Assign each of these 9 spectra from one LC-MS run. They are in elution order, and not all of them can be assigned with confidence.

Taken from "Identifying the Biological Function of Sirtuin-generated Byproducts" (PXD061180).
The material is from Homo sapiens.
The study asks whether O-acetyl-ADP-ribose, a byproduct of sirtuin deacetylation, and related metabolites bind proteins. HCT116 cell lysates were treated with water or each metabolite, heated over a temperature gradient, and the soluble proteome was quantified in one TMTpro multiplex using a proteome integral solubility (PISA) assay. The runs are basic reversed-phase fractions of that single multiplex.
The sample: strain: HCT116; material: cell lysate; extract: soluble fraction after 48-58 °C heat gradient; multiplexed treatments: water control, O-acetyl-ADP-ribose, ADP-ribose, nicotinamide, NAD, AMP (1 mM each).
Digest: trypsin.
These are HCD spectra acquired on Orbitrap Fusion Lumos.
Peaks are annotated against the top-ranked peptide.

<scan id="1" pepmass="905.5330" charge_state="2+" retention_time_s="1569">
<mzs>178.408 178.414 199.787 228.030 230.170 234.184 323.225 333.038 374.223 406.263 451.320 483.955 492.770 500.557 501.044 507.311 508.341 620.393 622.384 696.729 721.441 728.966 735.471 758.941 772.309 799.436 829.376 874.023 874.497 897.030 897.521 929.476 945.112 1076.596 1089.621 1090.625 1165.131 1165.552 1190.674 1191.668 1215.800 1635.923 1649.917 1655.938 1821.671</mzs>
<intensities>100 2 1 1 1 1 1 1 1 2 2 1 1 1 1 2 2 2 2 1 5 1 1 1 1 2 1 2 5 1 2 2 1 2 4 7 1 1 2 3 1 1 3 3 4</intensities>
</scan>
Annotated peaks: 451.32 y1 | 508.34 y2 | 622.38 y3 | 735.47 y4 | 1089.62 y7 | 1190.67 y8 | 406.26 b1 | 507.31 b2 | 620.39 b3 | 721.44 b4
Peptide candidates:
- [TMTpro]-TTITPQEINGK[TMTpro] (confidence 0.90)
Calculated monoisotopic mass: 1809.0493 Da | Explained intensity: 13% | Neutral mass: 1809.051 Da

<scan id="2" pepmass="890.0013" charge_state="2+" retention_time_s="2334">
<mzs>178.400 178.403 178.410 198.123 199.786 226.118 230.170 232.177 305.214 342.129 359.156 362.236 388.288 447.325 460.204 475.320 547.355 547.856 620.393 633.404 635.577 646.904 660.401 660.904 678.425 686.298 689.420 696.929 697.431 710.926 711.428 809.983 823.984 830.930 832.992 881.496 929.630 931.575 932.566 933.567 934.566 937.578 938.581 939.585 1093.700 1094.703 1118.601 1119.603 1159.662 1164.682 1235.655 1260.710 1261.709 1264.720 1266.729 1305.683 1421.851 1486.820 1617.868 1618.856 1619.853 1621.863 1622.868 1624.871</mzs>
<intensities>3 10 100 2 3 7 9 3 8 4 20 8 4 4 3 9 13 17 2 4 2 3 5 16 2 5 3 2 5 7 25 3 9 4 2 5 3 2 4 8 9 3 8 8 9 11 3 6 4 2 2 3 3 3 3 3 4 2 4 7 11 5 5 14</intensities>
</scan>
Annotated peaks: 359.16 y3 | 460.20 y4 | 686.30 y6 | 1118.60 y7 | 362.24 b1 | 475.32 b2 | 1093.70 b4 | 660.40 b6^2 | 710.93 b7^2 | 342.13 y3-NH3 | 447.33 a2 | 633.40 a3 | 305.21 intact tag | 1094.70 b4 M+1
Peptide candidates:
- [TMTpro]-GIWK[TMTpro]PETPQD (confidence 0.99)
Calculated monoisotopic mass: 1777.9860 Da | Explained intensity: 21% | Neutral mass: 1777.988 Da

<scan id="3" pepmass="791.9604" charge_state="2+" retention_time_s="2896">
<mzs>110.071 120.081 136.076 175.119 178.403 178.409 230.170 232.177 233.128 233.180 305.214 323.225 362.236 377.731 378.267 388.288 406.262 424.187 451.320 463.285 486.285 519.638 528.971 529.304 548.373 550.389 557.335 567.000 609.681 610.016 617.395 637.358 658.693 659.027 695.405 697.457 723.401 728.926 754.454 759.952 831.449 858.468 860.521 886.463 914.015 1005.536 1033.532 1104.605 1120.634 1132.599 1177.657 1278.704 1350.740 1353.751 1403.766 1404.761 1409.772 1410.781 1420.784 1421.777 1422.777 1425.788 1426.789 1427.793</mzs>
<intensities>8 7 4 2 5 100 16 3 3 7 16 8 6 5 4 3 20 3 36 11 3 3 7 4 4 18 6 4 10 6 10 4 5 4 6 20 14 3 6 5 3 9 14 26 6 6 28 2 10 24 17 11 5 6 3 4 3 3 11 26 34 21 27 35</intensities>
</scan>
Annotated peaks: 451.32 y1 | 550.39 y2 | 697.46 y3 | 860.52 y4 | 1120.63 y6 | 1177.66 y7 | 406.26 b1 | 463.29 b2 | 723.40 b4 | 886.46 b5 | 1033.53 b6 | 1132.60 b7 | 378.27 a1 | 695.41 a4 | 858.47 a5 | 1005.54 a6 | 1104.61 a7 | 424.19 internal PYY | 120.08 immonium F | 136.08 immonium Y | 305.21 intact tag
Peptide candidates:
- [TMTpro]-TGPYYFVK[TMTpro] (confidence 0.99)
Calculated monoisotopic mass: 1581.9052 Da | Explained intensity: 40% | Neutral mass: 1581.906 Da

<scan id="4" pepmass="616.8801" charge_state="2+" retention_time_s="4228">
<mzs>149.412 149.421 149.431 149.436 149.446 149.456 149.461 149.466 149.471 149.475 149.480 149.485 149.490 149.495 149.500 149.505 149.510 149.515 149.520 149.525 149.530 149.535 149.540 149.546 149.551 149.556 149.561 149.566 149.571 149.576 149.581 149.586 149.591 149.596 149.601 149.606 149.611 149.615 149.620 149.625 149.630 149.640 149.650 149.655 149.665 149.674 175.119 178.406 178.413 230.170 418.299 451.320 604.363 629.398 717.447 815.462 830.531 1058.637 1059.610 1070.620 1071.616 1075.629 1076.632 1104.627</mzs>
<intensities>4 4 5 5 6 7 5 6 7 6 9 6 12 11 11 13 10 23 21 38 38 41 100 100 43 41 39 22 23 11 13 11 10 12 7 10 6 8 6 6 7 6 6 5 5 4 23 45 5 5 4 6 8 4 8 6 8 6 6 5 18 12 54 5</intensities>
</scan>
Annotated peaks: 175.12 y1 | 629.40 y5 | 815.46 y7 | 418.30 b1 | 604.36 b3 | 717.45 b4 | 830.53 b5 | 1058.64 b7
Peptide candidates:
- [TMTpro]-LGELLLDR (confidence 0.40)
- [TMTpro]-LGELILDR (confidence 0.15)
Neutral mass: 1231.746 Da

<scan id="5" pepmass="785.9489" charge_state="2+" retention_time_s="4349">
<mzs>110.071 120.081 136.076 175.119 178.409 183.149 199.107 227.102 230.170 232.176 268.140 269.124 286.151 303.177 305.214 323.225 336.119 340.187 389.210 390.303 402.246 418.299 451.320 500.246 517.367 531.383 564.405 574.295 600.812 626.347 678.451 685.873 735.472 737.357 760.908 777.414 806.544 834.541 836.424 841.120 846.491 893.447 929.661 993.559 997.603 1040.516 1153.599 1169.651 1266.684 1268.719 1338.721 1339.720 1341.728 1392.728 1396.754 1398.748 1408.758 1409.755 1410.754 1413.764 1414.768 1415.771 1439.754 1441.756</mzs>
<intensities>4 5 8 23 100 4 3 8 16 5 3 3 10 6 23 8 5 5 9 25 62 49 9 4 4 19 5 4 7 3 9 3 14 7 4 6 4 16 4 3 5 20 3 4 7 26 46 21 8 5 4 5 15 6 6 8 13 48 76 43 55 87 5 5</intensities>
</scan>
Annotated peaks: 175.12 y1 | 303.18 y2 | 402.25 y3 | 574.30 y5 | 737.36 y6 | 836.42 y7 | 893.45 y8 | 1040.52 y9 | 1153.60 y10 | 418.30 b1 | 531.38 b2 | 678.45 b3 | 735.47 b4 | 834.54 b5 | 997.60 b6 | 1169.65 b8 | 1268.72 b9 | 286.15 y2-NH3 | 500.25 y4-NH3 | 390.30 a1 | 806.54 a5 | 336.12 internal YGD | 120.08 immonium F | 136.08 immonium Y | 305.21 intact tag
Peptide candidates:
- [TMTpro]-ILFGVYGDVQR (confidence 0.99)
Calculated monoisotopic mass: 1569.8840 Da | Explained intensity: 41% | Neutral mass: 1569.883 Da

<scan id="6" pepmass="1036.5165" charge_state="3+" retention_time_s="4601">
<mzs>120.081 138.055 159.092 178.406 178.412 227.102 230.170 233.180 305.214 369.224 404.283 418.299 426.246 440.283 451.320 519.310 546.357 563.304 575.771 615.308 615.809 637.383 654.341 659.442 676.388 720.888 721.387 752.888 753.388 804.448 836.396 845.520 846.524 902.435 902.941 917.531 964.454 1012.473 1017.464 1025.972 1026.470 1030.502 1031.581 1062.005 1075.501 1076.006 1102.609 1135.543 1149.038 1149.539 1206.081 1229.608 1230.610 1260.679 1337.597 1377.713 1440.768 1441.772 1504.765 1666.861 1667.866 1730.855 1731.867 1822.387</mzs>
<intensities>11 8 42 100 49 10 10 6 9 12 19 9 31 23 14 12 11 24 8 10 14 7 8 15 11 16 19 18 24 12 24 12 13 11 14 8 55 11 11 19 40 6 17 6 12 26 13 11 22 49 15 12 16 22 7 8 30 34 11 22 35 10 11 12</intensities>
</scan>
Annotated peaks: 451.32 y1 | 637.38 y3 | 1229.61 y8 | 615.31 y8^2 | 418.30 b1 | 546.36 b2 | 659.44 b3 | 845.52 b4 | 159.09 immonium W | 305.21 intact tag | 615.81 y8^2 M+1 | 846.52 b4 M+1 | 1230.61 y8 M+1
Peptide candidates:
- [TMTpro]-LQLWWC[Carbamidomethyl]GGAPDSSIPDDHQGEK[TMTpro] via the M+3 peak (confidence 0.55)
- [TMTpro]-LQLWWC[Carbamidomethyl]GGAPDSSIPDDHQ[Deamidated]GEK[TMTpro] via the M+2 peak (confidence 0.15)
Neutral mass: 3106.528 Da (M+3 peak)

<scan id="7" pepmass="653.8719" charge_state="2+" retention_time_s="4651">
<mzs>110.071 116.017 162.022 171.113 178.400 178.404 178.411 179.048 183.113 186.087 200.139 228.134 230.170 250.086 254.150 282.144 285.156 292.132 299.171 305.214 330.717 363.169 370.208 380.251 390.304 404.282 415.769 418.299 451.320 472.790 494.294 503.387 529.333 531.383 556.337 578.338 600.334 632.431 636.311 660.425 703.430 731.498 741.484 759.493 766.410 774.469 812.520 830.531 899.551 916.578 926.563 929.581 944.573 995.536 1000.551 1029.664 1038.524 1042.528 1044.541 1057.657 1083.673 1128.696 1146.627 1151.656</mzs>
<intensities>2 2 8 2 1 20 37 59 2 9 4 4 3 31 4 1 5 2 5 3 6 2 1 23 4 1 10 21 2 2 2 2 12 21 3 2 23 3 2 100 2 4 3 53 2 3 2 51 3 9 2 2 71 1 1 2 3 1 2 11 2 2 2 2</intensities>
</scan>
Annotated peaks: 179.05 y1 | 250.09 y2 | 363.17 y3 | 418.30 b1 | 531.38 b2 | 660.43 b3 | 759.49 b4 | 830.53 b5 | 944.57 b6 | 1057.66 b7 | 1128.70 b8 | 741.48 b4-H2O | 812.52 b5-H2O | 926.56 b6-H2O | 390.30 a1 | 503.39 a2 | 632.43 a3 | 731.50 a4 | 916.58 a6 | 1029.66 a7 | 171.11 internal VA | 186.09 internal AN | 200.14 internal NL-CO | 228.13 internal NL | 285.16 internal VAN | 299.17 internal ANL | 370.21 internal ANLA | 305.21 intact tag
Peptide candidates:
- [TMTpro]-LIEVANLAC[Carbamidomethyl] (confidence 0.99)
Calculated monoisotopic mass: 1305.7287 Da | Explained intensity: 71% | Neutral mass: 1305.729 Da

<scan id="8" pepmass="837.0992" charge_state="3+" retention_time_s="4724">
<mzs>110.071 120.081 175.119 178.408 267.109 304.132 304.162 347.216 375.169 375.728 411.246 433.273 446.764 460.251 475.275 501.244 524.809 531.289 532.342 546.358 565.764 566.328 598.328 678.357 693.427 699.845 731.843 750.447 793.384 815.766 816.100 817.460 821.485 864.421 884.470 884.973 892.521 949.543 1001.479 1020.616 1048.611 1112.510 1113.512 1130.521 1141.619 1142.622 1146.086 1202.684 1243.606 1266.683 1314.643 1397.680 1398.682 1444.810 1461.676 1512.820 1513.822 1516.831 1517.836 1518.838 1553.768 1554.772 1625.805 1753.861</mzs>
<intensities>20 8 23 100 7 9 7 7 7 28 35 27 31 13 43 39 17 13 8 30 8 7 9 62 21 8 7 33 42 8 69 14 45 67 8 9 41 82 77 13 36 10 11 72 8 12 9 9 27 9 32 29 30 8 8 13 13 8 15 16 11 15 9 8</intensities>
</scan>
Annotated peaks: 175.12 y1 | 304.16 y2 | 460.25 y4 | 531.29 y5 | 678.36 y6 | 793.38 y7 | 864.42 y8 | 1001.48 y9 | 501.24 y9^2 | 1130.52 y10 | 565.76 y10^2 | 1243.61 y11 | 1314.64 y12 | 1461.68 y13 | 433.27 b1 | 546.36 b2 | 693.43 b3 | 750.45 b4 | 821.49 b5 | 892.52 b6 | 949.54 b7 | 1048.61 b8 | 1266.68 b10 | 1112.51 y10-H2O | 1397.68 y13-CH4SO | 1553.77 y15-CH4SO | 1202.68 b10-CH4SO | 1444.81 b12-CH4SO | 1020.62 a8 | 815.77 p-CH4SO^3 | 267.11 internal EH | 304.13 internal GVM[Oxidation] | 375.17 internal AGVM[Oxidation] | 110.07 immonium H | 120.08 immonium F | 1113.51 y10-H2O M+1 | 1398.68 y13-CH4SO M+1 | 1554.77 y15-CH4SO M+1
Peptide candidates:
- [TMTpro]-QLFGAAGVM[Oxidation]AIEHADFAGVER (confidence 0.99)
Calculated monoisotopic mass: 2508.2756 Da | Explained intensity: 66% | Neutral mass: 2508.276 Da

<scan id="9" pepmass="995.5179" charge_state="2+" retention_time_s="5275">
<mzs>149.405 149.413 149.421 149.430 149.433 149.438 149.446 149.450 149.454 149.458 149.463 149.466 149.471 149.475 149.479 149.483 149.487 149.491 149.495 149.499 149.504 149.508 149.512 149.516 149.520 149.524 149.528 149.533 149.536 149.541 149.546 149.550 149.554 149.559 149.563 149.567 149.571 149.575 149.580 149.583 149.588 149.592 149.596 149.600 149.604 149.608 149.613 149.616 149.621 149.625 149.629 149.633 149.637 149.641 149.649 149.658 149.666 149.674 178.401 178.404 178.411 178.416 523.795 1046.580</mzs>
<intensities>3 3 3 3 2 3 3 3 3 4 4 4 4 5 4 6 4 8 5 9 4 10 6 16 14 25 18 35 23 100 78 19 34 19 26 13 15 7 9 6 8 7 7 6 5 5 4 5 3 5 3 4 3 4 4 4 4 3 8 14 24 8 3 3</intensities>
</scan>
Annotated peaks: 1046.58 b7
Peptide candidates:
- [TMTpro]-QTVADQVLVGSYC[Carbamidomethyl]VF (confidence 0.60)
Neutral mass: 1989.021 Da